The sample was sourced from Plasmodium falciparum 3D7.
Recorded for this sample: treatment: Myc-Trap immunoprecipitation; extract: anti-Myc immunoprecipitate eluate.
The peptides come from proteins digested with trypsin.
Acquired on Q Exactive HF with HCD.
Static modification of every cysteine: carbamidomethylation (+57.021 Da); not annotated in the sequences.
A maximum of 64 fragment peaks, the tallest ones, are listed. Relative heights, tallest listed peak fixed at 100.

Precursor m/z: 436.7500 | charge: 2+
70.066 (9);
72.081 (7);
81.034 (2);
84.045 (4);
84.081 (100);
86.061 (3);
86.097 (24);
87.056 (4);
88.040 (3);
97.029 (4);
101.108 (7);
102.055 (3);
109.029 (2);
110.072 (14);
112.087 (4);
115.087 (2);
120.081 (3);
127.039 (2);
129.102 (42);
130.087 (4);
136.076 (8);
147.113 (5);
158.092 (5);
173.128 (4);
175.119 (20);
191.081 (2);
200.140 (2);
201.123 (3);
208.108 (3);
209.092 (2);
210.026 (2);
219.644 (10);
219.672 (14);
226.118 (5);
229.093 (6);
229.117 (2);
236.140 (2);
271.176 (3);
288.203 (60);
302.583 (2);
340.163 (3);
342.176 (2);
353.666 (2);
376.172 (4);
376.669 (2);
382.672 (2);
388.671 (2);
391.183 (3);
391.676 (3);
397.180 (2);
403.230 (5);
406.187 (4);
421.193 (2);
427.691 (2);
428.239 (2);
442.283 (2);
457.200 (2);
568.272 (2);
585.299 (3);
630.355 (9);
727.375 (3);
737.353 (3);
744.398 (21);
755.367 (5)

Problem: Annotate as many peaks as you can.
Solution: 84.081 is K-NH3 immonium, 86.097 is L/I immonium, 87.056 is N immonium, 88.040 is D immonium, 101.108 is a_1, 112.087 is R-NH3 immonium, 158.092 is y_1-NH3, 175.119 is y_1, 226.118 is b_2-NH3, 271.176 is y_2-NH3, 288.203 is y_2, 340.163 is b_3-NH3, 342.176 is NNI internal, 403.230 is y_3, 428.239 is parent-NH3++, 457.200 is NNID internal, 568.272 is b_5-NH3, 585.299 is b_5, 630.355 is y_5, 727.375 is y_6-NH3, 744.398 is y_6

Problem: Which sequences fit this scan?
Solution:
* KNNIDLR | 99%

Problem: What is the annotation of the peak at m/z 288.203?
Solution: m/z 288.203, ion y_2, the last 2 residues (LR), charge 1+.

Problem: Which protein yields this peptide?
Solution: Endoplasmic reticulum chaperone BIP (PF3D7_0917900, Q8I2X4), residues 270 to 276.

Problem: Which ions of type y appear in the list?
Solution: y1, y2, y3, y5 and y6.